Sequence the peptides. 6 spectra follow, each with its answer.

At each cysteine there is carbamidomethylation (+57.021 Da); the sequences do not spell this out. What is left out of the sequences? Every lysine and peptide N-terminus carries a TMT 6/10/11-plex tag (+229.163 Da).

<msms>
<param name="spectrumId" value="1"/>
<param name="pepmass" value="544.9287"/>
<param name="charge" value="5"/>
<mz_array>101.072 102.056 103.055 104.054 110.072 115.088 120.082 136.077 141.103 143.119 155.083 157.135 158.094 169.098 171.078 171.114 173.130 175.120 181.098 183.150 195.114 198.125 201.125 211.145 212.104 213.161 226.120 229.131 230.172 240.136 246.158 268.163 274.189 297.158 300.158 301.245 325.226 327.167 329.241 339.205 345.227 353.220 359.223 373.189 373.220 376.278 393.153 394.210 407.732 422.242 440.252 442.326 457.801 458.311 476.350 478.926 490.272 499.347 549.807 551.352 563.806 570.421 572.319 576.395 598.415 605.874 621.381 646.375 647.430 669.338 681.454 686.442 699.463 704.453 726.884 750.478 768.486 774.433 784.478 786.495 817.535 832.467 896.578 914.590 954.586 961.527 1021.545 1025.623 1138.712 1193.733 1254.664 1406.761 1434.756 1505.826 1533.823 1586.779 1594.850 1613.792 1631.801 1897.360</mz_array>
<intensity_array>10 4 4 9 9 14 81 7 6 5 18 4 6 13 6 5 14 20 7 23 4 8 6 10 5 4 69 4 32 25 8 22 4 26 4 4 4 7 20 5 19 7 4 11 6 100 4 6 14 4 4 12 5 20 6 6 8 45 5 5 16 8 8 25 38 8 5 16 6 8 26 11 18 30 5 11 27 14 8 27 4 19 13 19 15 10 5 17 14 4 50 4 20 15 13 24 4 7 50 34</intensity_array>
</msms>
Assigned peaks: 101.072 (imm. Q), 120.082 (imm. F), 226.120 (int PGA), 230.172 (intact tag), 240.136 (int PAA), 297.158 (int PGAA), 301.245 (a1), 327.167 (int SPAA), 329.241 (b1), 339.205 (int LPQ), 353.220 (int PAAL), 373.189 (int PQF), 376.278 (y1), 394.210 (int PGAAP), 440.252 (int PIGAT), 442.326 (b2), 457.801 (y7++), 499.347 (b3), 570.421 (a4), 576.395 (y3), 598.415 (b4), 605.874 (y11++), 647.430 (y4), 681.454 (b5-H2O), 686.442 (y5-H2O), 699.463 (b5), 704.453 (y5), 768.486 (b6-H2O), 786.495 (b6), 817.535 (y6), 896.578 (y7-H2O), 914.590 (y7), 954.586 (b8), 1025.623 (b9), 1138.712 (b10)
Putative peptide: VLGVTSPAALPQFPGAAPIGATVK (prob. 99%)
Protein: Probable extra-cytoplasmic solute receptor (H16_B0053, Q0K565)

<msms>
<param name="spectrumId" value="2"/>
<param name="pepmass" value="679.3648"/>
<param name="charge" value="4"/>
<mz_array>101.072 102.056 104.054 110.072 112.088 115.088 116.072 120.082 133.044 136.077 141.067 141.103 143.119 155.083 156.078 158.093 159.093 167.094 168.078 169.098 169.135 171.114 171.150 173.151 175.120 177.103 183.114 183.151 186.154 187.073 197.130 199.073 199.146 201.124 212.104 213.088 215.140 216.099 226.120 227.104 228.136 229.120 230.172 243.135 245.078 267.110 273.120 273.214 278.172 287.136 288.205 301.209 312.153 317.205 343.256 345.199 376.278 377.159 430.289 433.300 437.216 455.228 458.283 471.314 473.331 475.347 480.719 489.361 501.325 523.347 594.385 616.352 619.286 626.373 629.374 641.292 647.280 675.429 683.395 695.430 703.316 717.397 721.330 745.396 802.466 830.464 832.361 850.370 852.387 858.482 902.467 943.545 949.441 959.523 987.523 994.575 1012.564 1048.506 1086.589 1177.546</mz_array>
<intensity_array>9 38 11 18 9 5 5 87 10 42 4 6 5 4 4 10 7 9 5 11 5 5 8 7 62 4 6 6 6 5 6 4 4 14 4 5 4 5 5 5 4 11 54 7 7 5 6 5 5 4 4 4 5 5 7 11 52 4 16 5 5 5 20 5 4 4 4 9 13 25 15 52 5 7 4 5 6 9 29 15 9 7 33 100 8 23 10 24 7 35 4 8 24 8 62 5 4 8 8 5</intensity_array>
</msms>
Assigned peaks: 101.072 (imm. Q), 120.082 (imm. F), 133.044 (imm. C(cam)), 136.077 (imm. Y), 226.120 (int PAG), 230.172 (intact tag), 287.136 (int ASQ), 317.205 (a1), 345.199 (b1), 376.278 (y1), 430.289 (a2), 455.228 (int PASQA), 458.283 (b2), 523.347 (y2), 594.385 (y3), 626.373 (b4), 683.395 (b5), 695.430 (y4), 802.466 (a6), 830.464 (b6), 943.545 (b7), 994.575 (y7)
Putative peptide: DIPAGFLCYPASQAADITAFK (prob. 99%)
Protein: Tryptophan--tRNA ligase (trpS, Q0KEA6)

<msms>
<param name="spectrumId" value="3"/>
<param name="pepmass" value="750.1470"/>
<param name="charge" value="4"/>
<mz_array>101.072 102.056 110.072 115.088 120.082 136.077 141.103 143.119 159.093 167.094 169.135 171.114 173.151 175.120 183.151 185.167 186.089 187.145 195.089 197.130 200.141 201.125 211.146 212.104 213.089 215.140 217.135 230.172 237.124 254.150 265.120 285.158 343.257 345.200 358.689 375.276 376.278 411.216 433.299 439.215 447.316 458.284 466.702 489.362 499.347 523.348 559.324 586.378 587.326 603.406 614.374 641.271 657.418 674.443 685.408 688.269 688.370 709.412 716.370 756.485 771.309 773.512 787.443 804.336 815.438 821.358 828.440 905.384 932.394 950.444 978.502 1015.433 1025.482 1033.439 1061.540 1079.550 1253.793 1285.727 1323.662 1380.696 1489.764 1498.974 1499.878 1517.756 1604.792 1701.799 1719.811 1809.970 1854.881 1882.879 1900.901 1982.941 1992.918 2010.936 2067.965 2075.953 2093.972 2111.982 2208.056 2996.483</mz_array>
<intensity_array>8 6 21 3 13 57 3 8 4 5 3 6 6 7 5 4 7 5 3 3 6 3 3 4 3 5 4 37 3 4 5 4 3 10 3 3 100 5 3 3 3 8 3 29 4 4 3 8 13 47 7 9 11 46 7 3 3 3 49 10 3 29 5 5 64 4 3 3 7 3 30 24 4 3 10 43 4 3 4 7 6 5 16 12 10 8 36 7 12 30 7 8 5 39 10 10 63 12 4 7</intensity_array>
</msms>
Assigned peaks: 101.072 (imm. Q), 102.056 (imm. E), 110.072 (imm. H), 120.082 (imm. F), 136.077 (imm. Y), 143.119 (int VA-CO), 167.094 (int GH-CO), 171.114 (int VA), 186.089 (int AN), 187.145 (int TI-CO), 195.089 (int GH), 197.130 (int TI-H2O), 215.140 (int TI), 230.172 (intact tag), 237.124 (int YT-CO), 265.120 (int YT), 285.158 (int VAN), 345.200 (b1), 376.278 (y1), 439.215 (int PFGH), 458.284 (b2), 489.362 (y2), 586.378 (y3-NH3), 587.326 (b3), 603.406 (y3), 641.271 (int PFGHSD), 657.418 (y4-NH3), 674.443 (y4), 688.370 (a4), 716.370 (b4), 756.485 (y5-NH3), 773.512 (y5), 787.443 (a5), 815.438 (b5), 978.502 (b6), 1061.540 (b7-H2O), 1079.550 (b7), 1323.662 (b9), 1380.696 (b10), 1489.764 (a11), 1517.756 (b11), 1604.792 (b12), 1701.799 (b13-H2O), 1719.811 (b13), 1854.881 (a14), 1882.879 (b14), 1982.941 (a15), 1992.918 (b15-H2O), 2010.936 (b15), 2093.972 (b16-H2O), 2111.982 (b16), 2208.056 (b17-NH3)
Putative peptide: DIEEVYTPFGHSDYQTIVANIK (prob. 99%)

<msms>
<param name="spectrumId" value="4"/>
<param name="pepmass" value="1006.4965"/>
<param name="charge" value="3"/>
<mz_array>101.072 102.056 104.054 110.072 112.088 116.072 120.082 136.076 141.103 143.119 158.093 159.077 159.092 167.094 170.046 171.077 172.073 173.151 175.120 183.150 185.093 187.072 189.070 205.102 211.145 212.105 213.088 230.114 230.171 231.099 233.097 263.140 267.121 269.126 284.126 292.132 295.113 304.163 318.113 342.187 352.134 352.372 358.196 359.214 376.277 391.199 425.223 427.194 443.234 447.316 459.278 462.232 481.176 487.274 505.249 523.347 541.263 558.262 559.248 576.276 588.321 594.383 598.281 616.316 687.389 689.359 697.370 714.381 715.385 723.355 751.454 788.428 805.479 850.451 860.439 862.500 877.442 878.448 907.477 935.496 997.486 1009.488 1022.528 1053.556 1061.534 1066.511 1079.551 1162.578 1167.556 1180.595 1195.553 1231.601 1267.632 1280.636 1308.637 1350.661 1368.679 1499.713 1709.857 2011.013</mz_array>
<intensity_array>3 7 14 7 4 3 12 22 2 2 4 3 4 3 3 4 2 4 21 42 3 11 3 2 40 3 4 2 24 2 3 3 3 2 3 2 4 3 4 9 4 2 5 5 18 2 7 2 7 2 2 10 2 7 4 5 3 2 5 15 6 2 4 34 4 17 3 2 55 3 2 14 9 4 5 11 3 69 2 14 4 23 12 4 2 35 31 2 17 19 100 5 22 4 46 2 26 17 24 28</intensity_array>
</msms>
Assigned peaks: 101.072 (imm. Q), 102.056 (imm. E), 104.054 (imm. M), 112.088 (imm. R-NH3), 120.082 (imm. F), 136.076 (imm. Y), 158.093 (y1-NH3), 159.077 (int TG), 172.073 (int NG), 175.120 (y1), 183.150 (int IP-CO), 187.072 (int GE), 189.070 (int MG), 205.102 (int MT-CO), 211.145 (int IP), 213.088 (int TE-H2O), 230.171 (intact tag), 231.099 (int TE), 233.097 (int MT), 263.140 (int VY), 292.132 (int GSF), 295.113 (int YM), 304.163 (y2), 318.113 (int MGE), 342.187 (int PLM), 352.134 (int YMG), 359.214 (b1), 391.199 (int GSFV), 443.234 (int PLMT), 459.278 (a2), 462.232 (y4), 481.176 (int YMGE), 487.274 (b2), 558.262 (y5-H2O), 559.248 (y5-NH3), 576.276 (y5), 588.321 (a3), 616.316 (b3), 687.389 (a4), 689.359 (y6), 697.370 (b4-H2O), 715.385 (b4), 788.428 (y7), 850.451 (a5), 860.439 (b5-H2O), 878.448 (b5), 935.496 (y8), 1009.488 (b6), 1022.528 (y9), 1061.534 (y10-H2O), 1066.511 (b7), 1079.551 (y10), 1162.578 (y11-H2O), 1167.556 (a8), 1180.595 (y11), 1195.553 (b8), 1267.632 (y12), 1280.636 (a9), 1308.637 (b9), 1350.661 (y13-H2O), 1368.679 (y13), 1499.713 (y14), 1709.857 (y16)
Putative peptide: EQEVYMGEIPLMTSTGSFVINGTER (prob. 99%)
Protein: DNA-directed RNA polymerase subunit beta (rpoB, Q0K606)

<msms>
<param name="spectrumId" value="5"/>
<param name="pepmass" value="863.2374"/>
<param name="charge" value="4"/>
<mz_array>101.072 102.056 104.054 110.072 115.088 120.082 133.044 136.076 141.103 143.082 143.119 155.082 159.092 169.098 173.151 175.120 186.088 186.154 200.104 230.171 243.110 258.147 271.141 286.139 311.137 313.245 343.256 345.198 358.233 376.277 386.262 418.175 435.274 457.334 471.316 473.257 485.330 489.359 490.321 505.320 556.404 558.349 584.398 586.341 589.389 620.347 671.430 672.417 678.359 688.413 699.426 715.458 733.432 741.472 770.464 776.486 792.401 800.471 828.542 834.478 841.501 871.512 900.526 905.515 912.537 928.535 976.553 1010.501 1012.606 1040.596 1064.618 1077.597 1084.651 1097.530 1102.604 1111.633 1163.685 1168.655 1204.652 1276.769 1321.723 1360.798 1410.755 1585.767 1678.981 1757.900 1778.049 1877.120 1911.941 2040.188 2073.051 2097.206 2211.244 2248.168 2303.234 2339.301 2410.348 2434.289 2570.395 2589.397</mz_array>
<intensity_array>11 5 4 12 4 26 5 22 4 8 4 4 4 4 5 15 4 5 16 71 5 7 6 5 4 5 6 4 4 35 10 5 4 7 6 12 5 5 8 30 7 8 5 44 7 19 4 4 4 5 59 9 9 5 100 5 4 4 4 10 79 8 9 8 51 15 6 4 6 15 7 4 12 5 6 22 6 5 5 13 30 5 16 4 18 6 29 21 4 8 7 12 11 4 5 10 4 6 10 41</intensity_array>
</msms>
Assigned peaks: 101.072 (imm. Q), 102.056 (imm. E), 115.088 (int AA-CO), 120.082 (imm. F), 136.076 (imm. Y), 143.082 (int AA), 186.088 (int AN), 200.104 (int AQ), 230.171 (intact tag), 243.110 (int GAN), 271.141 (int AAQ), 376.277 (y1), 457.334 (int VK), 473.257 (b2), 505.320 (y2), 556.404 (int VVK), 558.349 (a3), 586.341 (b3), 620.347 (y3), 671.430 (a4), 699.426 (b4), 733.432 (y4), 770.464 (b5), 834.478 (y5), 841.501 (b6), 905.515 (y6), 912.537 (b7), 976.553 (y7), 1012.606 (a8), 1040.596 (b8), 1077.597 (y8), 1111.633 (b9), 1168.655 (b10), 1321.723 (y10), 1410.755 (b13), 1678.981 (y11), 1778.049 (y12), 1877.120 (y13), 2040.188 (y14), 2097.206 (y15), 2211.244 (y16), 2339.301 (y18), 2410.348 (y19)
Putative peptide: ENIIAAAQAGANGYVVKPFTAATLDEK (prob. 99%)
Protein: Chemotaxis protein CheY (cheY1, Q0K4M9)

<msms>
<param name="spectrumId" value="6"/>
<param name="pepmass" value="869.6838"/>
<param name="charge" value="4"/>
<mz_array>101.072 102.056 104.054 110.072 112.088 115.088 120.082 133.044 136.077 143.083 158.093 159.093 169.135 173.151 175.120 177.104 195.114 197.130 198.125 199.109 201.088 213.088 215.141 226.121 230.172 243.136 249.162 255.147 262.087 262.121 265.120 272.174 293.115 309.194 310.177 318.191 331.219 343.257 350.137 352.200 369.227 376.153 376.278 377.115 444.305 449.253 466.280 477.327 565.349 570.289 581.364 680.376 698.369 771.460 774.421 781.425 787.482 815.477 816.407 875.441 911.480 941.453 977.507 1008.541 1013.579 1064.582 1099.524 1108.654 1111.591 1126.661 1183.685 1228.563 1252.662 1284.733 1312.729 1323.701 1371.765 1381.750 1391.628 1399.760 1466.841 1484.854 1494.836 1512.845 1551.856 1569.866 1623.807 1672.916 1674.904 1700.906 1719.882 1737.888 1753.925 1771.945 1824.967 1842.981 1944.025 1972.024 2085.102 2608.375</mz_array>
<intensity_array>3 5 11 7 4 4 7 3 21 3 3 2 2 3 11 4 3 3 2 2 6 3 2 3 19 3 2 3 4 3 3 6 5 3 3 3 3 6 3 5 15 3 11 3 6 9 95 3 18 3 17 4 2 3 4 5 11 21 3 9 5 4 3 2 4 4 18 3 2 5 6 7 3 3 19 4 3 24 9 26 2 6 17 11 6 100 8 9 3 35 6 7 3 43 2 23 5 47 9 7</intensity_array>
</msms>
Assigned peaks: 102.056 (imm. E), 104.054 (imm. M), 110.072 (imm. H), 112.088 (imm. R-NH3), 115.088 (int AA-CO), 133.044 (imm. C(cam)), 136.077 (imm. Y), 143.083 (int AA), 158.093 (y1-NH3), 169.135 (int VP-CO), 175.120 (y1), 195.114 (int PP), 197.130 (int VP), 199.109 (int PT), 201.088 (int AE), 215.141 (int TL), 230.172 (intact tag), 243.136 (int EI), 255.147 (y2-NH3), 262.087 (int TC), 265.120 (int YE-CO), 272.174 (y2), 293.115 (int YE), 331.219 (b1), 350.137 (int YEG), 352.200 (y3-NH3), 369.227 (y3), 377.115 (int CTD), 444.305 (b2), 449.253 (y4-NH3), 466.280 (y4), 565.349 (y5), 581.364 (b3), 680.376 (y6), 781.425 (y7), 787.482 (a5), 815.477 (b5), 941.453 (y8), 977.507 (b17-H2O++), 1013.579 (b7), 1099.524 (y10), 1108.654 (b8-H2O), 1126.661 (b8), 1183.685 (b9), 1228.563 (y11), 1284.733 (a10), 1312.729 (b10), 1371.765 (a11), 1381.750 (b11-H2O), 1391.628 (y12), 1399.760 (b11), 1484.854 (a12), 1494.836 (b12-H2O), 1512.845 (b12), 1551.856 (b13-H2O), 1569.866 (b13), 1672.916 (a14), 1700.906 (b14), 1753.925 (b15-H2O), 1771.945 (b15), 1824.967 (b16-H2O), 1842.981 (b16), 1944.025 (a17), 1972.024 (b17), 2085.102 (b18)
Putative peptide: TIHPHPTLGESIGMAAEIYEGTCTDVPPPR (prob. 99%)
Protein: Dihydrolipoyl dehydrogenase (pdhL, Q0KBV8)

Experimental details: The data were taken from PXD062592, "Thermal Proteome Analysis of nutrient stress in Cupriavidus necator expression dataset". The analysed material came from Cupriavidus necator H16. The study examines how Cupriavidus necator H16 responds to nitrogen limitation, which induces PHA bioplastic production. Cells were grown 48 h in minimal gluconate medium with full or limited ammonium. They were compared by expression proteomics and by TMT-labelled thermal proteome profiling of intact cells across a heat gradient. The sample was digested using trypsin. Source instrument: Q Exactive. The peak lists were processed by MaxQuant, which moves fragments of known charge to their 1+ m/z.